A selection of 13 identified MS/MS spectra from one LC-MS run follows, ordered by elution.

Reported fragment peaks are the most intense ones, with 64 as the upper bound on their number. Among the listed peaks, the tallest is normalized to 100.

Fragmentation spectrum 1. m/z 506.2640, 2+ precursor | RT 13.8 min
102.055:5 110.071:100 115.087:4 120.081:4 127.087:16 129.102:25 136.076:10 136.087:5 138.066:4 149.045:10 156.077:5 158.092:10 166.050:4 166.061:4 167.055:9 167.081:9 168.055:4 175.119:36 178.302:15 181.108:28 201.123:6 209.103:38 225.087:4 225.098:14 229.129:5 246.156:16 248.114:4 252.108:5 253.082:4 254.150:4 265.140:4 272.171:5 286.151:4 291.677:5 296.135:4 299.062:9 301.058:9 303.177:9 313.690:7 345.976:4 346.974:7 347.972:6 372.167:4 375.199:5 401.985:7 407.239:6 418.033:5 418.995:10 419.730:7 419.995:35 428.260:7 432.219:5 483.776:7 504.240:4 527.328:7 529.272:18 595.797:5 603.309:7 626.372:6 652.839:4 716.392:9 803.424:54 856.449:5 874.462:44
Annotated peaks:
102.055	immonium E
110.071	immonium H
158.092	y1-NH3
175.119	y1
181.108	a2
201.123	internal-SL
209.103	b2
229.129	y2-NH3
246.156	y2
296.135	b3
375.199	y3
504.240	y4
603.309	y5
716.392	y6
803.424	y7
856.449	y8-H2O
874.462	y8
Proposed sequence: HASLVEEAR
Certainty: high
Precursor error: -1.0 ppm; Residues the ladder does not order: none

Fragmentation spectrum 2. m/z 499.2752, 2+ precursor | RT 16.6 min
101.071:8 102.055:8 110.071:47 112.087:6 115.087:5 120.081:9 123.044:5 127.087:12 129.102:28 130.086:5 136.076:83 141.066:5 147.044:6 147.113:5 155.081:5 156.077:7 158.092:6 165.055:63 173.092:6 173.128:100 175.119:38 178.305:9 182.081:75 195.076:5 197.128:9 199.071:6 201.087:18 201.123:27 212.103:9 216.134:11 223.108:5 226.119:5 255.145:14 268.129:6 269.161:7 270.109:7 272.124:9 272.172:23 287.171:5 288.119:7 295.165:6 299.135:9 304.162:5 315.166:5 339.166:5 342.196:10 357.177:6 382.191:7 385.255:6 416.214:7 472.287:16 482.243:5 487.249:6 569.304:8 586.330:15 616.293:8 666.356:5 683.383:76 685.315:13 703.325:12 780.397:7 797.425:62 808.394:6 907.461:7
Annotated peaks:
112.087	immonium R-NH3
158.092	y1-NH3
173.128	a2
175.119	y1
201.123	b2
212.103	internal-NP
255.145	y2-NH3
272.172	y2
287.171	a3
299.135	internal-PNS
315.166	b3
342.196	y6++
385.255	y3
472.287	y4
569.304	y5-NH3
586.330	y5
666.356	y6-NH3
683.383	y6
780.397	y7-NH3
797.425	y7
Proposed sequence: TVNPNSLPR
Certainty: high
Precursor error: +0.6 ppm; Residues the ladder does not order: T1-V2

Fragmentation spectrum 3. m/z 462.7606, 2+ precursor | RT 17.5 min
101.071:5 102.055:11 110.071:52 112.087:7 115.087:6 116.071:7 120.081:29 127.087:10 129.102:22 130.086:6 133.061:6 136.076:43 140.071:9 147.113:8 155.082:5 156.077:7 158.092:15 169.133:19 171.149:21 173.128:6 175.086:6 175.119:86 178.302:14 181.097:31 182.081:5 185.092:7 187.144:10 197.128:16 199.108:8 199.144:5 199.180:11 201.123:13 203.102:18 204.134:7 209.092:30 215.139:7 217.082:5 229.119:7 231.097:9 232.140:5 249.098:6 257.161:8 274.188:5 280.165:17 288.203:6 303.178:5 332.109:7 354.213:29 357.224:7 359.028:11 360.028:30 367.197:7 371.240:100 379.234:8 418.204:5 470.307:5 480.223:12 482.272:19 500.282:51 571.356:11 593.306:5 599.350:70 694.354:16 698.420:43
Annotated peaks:
102.055	a1
112.087	immonium R-NH3
158.092	y1-NH3
169.133	internal-PV-CO
171.149	internal-VV-CO
175.119	y1
197.128	internal-PV
199.108	a2
199.144	internal-VV
201.123	internal-VE-CO
209.092	b2-H2O
229.119	internal-VE
257.161	y2-NH3
274.188	y2
354.213	y3-NH3
371.240	y3
482.272	y4-H2O
500.282	y4
599.350	y5
698.420	y6
Proposed sequence: EPVVEPVR
Certainty: high
Precursor error: -1.1 ppm; Residues the ladder does not order: E1-P2

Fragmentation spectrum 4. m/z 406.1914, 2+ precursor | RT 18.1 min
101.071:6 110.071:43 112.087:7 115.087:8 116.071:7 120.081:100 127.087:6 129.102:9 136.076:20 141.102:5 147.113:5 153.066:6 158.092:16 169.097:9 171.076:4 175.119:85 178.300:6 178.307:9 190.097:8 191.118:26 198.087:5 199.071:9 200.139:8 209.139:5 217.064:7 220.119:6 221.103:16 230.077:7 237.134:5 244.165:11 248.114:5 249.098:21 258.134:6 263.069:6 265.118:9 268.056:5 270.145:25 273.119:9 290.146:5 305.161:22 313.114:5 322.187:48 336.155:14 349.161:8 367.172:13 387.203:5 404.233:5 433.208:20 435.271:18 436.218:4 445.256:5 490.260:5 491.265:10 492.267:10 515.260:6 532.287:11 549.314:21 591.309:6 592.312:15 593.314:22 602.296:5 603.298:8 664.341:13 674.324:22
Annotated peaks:
112.087	immonium R-NH3
120.081	immonium F
158.092	y1-NH3
175.119	y1
305.161	y2-NH3
322.187	y2
Proposed sequence: TPM(ox)GSFR
Certainty: fairly high
Precursor error: -1.4 ppm; Residues the ladder does not order: T1-S5

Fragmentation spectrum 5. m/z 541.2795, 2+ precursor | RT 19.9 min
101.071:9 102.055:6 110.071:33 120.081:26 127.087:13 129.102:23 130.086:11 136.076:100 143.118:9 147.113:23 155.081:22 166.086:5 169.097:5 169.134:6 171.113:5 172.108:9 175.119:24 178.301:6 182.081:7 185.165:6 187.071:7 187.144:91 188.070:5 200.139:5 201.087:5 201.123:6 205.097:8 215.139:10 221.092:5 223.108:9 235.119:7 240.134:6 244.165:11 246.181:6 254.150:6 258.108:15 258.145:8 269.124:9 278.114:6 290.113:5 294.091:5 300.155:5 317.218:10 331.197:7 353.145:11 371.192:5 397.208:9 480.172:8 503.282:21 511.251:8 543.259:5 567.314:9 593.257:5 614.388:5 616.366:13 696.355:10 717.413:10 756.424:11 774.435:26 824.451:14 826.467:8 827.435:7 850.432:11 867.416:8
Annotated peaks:
102.055	immonium E
129.102	y1-H2O
130.086	y1-NH3
136.076	immonium Y
147.113	y1
246.181	y2
258.108	internal-GEA
290.113	b3-H2O
300.155	internal-LGE
317.218	y3
371.192	internal-LGEA
503.282	y5
616.366	y6
717.413	y7
756.424	y8-H2O
774.435	y8
Proposed sequence: GSYGTLGEAVK
Certainty: high
Precursor error: -0.6 ppm; Residues the ladder does not order: G1-Y3, G7-E8

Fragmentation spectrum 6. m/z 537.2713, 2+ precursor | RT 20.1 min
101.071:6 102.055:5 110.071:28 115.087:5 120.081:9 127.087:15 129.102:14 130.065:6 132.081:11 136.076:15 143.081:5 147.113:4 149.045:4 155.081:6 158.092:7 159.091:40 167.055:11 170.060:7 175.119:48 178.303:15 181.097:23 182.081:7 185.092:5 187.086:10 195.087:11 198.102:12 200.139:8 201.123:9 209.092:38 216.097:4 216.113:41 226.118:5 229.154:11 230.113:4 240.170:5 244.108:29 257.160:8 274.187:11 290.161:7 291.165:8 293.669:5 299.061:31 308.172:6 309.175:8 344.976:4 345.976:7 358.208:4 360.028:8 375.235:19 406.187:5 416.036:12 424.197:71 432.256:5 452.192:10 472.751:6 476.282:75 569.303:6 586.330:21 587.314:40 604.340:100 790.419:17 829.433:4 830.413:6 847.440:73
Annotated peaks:
101.071	immonium Q
102.055	a1
127.087	internal-PG-CO
155.081	internal-PG
158.092	y1-NH3
159.091	immonium W
175.119	y1
201.123	internal-TV
209.092	b2-H2O
216.113	internal-GW-CO
230.113	internal-QT
244.108	internal-GW
257.160	y2-NH3
274.187	y2
293.669	y5-H2O++
358.208	y3-NH3
375.235	y3
452.192	b4-H2O
472.751	y8++
476.282	y4
586.330	y5-H2O
587.314	y5-NH3
604.340	y5
790.419	y6
829.433	y7-H2O
830.413	y7-NH3
847.440	y7
Proposed sequence: EPGWQTTVR
Certainty: high
Precursor error: -2.0 ppm; Residues the ladder does not order: none

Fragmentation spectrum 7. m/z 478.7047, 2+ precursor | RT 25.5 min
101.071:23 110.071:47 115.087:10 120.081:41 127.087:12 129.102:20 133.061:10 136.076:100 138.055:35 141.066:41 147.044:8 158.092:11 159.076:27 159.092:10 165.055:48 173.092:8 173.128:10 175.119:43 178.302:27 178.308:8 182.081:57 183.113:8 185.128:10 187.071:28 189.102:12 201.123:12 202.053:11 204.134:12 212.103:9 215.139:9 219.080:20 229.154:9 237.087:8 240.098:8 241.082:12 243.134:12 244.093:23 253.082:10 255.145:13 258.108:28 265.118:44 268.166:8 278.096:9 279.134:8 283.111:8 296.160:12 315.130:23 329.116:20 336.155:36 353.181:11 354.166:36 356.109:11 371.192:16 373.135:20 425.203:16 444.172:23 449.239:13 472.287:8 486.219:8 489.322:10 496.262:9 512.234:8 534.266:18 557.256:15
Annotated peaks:
101.071	immonium Q
136.076	immonium Y
159.076	a2
182.081	y1
187.071	b2
265.118	y2-CH4SO
315.130	b3
329.116	y2
336.155	y3-CH4SO
353.181	internal-QEL-H2O
371.192	internal-QEL
373.135	internal-DQE
444.172	b4
449.239	y4-CH4SO
486.219	internal-DQEL
557.256	b5
Proposed sequence: ADQELAM(ox)Y
Certainty: high
Precursor error: -0.9 ppm; Residues the ladder does not order: A1-D2

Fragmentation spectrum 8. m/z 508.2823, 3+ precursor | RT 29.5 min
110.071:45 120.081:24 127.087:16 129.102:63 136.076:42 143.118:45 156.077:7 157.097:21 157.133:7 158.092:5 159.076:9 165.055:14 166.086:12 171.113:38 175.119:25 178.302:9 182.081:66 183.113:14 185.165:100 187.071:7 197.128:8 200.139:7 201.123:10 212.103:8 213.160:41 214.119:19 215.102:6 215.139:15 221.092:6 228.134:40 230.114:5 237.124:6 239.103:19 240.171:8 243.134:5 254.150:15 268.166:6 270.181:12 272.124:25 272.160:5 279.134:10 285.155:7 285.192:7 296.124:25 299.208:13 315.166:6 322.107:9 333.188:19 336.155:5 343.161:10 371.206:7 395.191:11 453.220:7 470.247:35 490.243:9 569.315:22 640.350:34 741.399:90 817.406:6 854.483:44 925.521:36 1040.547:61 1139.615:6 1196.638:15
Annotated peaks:
110.071	immonium H
129.102	internal-GV-CO
143.118	a2
157.097	internal-GV
158.092	y1-NH3
159.076	internal-GT
171.113	b2
175.119	y1
187.071	internal-DA
197.128	internal-LT-H2O
200.139	a3
214.119	internal-GVG
215.102	internal-VD
215.139	internal-LT
228.134	b3
254.150	internal-TAV-H2O
272.124	internal-GVD
272.160	internal-TAV
285.155	internal-AGVG
333.188	y3
343.161	internal-GVDA
371.206	y7++
453.220	y4-NH3
470.247	y4
569.315	y5
640.350	y6
741.399	y7
854.483	y8
925.521	y9
1040.547	y10
1139.615	y11
1196.638	y12
Proposed sequence: VAGVGVDALTAVHGTR
Certainty: high
Precursor error: -0.8 ppm; Residues the ladder does not order: V1-A2, G14-T15

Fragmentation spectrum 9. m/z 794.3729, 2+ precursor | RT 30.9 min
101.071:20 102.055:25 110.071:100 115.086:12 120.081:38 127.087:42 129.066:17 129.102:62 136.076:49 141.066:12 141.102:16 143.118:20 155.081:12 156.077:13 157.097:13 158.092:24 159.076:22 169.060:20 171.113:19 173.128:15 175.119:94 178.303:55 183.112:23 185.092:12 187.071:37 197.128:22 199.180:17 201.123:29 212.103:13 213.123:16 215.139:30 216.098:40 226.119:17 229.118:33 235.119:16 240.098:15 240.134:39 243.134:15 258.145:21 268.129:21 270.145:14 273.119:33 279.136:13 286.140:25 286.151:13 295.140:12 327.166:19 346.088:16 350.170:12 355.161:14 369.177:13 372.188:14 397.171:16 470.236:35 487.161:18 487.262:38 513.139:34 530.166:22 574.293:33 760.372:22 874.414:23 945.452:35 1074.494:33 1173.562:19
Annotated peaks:
101.071	immonium Q
102.055	a1
158.092	y1-NH3
159.076	a2
169.060	b2-H2O
175.119	y1
187.071	b2
258.145	a3
268.129	b3-H2O
286.140	b3
286.151	y2-NH3
397.171	b4-H2O
470.236	y4-NH3
487.262	y4
574.293	y5
760.372	y6
874.414	y7
945.452	y8
1074.494	y9
1173.562	y10
Proposed sequence: EGVEVEANWSPSQR
Certainty: high
Precursor error: -0.8 ppm; Residues the ladder does not order: E1-G2, P11-Q13

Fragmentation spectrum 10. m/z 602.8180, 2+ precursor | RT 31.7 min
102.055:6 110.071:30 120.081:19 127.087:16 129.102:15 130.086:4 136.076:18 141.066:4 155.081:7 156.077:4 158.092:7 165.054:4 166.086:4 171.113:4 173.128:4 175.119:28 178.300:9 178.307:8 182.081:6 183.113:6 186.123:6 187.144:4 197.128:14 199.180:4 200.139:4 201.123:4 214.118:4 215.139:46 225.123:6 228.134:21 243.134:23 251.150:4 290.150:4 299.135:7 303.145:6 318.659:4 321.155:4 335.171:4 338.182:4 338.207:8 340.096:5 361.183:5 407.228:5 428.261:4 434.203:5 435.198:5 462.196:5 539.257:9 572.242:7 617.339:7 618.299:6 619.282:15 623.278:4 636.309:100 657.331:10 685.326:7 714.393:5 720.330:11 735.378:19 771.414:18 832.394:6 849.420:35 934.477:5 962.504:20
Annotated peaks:
102.055	a1
136.076	immonium Y
158.092	y1-NH3
175.119	y1
186.123	internal-NV-CO
197.128	internal-VP
200.139	internal-LN-CO
214.118	internal-NV
215.139	a2
225.123	b2-H2O
228.134	internal-LN
243.134	b2
299.135	internal-PSN
318.659	y5++
321.155	y2-NH3
338.182	y2
338.207	b3-H2O
435.198	y3-NH3
462.196	internal-PSNY
539.257	y4
618.299	y5-H2O
619.282	y5-NH3
636.309	y5
735.378	y6
832.394	y7-NH3
849.420	y7
962.504	y8
Proposed sequence: ELLNVPSNYR
Certainty: high
Precursor error: -2.8 ppm; Residues the ladder does not order: E1-L2, S7-N8

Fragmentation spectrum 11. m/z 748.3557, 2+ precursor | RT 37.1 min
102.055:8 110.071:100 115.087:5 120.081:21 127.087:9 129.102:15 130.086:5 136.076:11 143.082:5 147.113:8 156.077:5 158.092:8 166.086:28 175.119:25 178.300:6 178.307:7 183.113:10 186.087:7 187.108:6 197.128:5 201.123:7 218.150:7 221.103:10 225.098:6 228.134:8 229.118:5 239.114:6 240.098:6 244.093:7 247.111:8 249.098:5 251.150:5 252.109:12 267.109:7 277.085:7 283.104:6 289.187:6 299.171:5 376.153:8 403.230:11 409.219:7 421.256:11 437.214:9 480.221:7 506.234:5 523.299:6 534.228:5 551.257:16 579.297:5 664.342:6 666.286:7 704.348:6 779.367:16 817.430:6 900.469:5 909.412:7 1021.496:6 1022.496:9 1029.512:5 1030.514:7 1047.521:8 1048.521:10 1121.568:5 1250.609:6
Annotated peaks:
102.055	immonium E
120.081	immonium F
158.092	y1-NH3
175.119	y1
183.113	b2-CH4SO
247.111	b2
376.153	b3
421.256	y3
1021.496	y8
Proposed sequence: VM(ox)EVLNEEDFVR
Certainty: fairly high
Precursor error: -3.7 ppm; Residues the ladder does not order: V1-M2, L5-D9, F10-V11

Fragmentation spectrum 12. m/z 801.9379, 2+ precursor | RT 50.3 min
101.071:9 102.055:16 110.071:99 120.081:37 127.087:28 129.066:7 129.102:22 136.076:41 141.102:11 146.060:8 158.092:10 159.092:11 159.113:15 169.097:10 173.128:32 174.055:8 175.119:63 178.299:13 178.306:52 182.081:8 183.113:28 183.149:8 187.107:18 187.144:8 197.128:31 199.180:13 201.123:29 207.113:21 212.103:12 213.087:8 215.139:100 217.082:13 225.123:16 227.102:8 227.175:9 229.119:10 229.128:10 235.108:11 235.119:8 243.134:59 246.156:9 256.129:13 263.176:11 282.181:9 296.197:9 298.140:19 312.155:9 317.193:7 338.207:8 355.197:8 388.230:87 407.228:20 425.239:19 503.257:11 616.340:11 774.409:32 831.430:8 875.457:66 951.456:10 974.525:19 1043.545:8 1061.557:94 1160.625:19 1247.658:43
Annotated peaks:
102.055	a1
158.092	y1-NH3
159.113	internal-SV-CO
169.097	internal-SV-H2O
173.128	internal-LS-CO
175.119	y1
183.113	internal-LS-H2O
187.107	internal-SV
199.180	internal-LL-CO
201.123	internal-LS
215.139	a2
225.123	b2-H2O
227.175	internal-LL
229.119	internal-LD
229.128	y2-NH3
243.134	b2
246.156	y2
317.193	y3
338.207	b3-H2O
388.230	y4
425.239	b4-H2O
503.257	y5
616.340	y6
774.409	y8
875.457	y9
974.525	y10
1043.545	y11-H2O
1061.557	y11
1160.625	y12
1247.658	y13
Proposed sequence: ELLSVSVTGTLDAAAR
Certainty: high
Precursor error: -0.8 ppm; Residues the ladder does not order: E1-L2, G9-T10

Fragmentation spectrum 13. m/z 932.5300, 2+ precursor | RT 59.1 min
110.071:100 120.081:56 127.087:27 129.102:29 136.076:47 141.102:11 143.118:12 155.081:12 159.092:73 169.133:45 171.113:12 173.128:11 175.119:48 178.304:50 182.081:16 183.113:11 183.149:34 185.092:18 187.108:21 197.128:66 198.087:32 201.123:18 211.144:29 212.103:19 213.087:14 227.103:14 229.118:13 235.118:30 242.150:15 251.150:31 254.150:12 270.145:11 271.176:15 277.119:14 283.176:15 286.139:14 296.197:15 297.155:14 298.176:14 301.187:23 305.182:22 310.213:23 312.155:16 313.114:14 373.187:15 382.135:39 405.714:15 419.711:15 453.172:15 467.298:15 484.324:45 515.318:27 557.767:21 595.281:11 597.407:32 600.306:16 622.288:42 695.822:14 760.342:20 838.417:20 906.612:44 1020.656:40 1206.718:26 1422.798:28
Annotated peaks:
175.119	y1
198.087	b3-H2O
271.176	y2-NH3
467.298	y4-NH3
484.324	y4
597.407	y5
906.612	y8
1020.656	y9
1206.718	y11
1422.798	y13
Proposed sequence: GTGLITDADNPLVLPVLR
Certainty: fairly high
Precursor error: -0.6 ppm; Residues the ladder does not order: G1-I5, T6-D7, A8-D9, P11-V13, P15-L17

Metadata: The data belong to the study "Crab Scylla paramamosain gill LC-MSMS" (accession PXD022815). The analysed material came from Scylla paramamosain. The sample was digested using trypsin. Precursors were fragmented using HCD; instrument: Orbitrap Fusion Lumos.